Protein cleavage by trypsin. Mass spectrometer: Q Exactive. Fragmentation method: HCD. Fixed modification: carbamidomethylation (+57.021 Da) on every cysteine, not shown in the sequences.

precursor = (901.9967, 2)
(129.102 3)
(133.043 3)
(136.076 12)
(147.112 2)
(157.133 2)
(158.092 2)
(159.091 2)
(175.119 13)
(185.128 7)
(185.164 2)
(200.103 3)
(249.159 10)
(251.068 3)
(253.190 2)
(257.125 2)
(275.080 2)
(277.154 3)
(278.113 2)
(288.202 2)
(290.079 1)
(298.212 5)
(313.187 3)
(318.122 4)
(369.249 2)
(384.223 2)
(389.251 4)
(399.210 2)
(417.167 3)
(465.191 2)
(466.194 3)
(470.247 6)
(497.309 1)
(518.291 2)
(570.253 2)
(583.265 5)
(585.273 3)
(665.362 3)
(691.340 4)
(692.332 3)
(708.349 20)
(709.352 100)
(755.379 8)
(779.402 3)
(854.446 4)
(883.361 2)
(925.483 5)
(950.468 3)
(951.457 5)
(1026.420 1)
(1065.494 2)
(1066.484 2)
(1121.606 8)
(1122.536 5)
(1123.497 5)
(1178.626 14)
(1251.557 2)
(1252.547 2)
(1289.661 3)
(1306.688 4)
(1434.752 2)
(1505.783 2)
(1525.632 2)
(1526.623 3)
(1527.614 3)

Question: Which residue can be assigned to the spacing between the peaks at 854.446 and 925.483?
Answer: Gap: 71.037 | Match: alanine (A) | Residue mass: 71.037

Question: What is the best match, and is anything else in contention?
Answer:
1) LAIAQQGPVAVGIDASHR (firm)

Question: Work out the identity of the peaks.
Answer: 157.133 -> a2, 158.092 -> y1-NH3, 175.119 -> y1, 185.128 -> b2, 200.103 -> internal-AQ, 257.125 -> internal-QQ, 298.212 -> b3, 313.187 -> internal-IAQ, 369.249 -> b4, 384.223 -> internal-AIAQ, 399.210 -> y3, 470.247 -> y4, 497.309 -> b5, 585.273 -> y5, 665.362 -> b7-NH3, 755.379 -> y7, 854.446 -> y8, 925.483 -> y9, 1121.606 -> y11, 1178.626 -> y12, 1289.661 -> y13-NH3, 1306.688 -> y13, 1434.752 -> y14, 1505.783 -> y15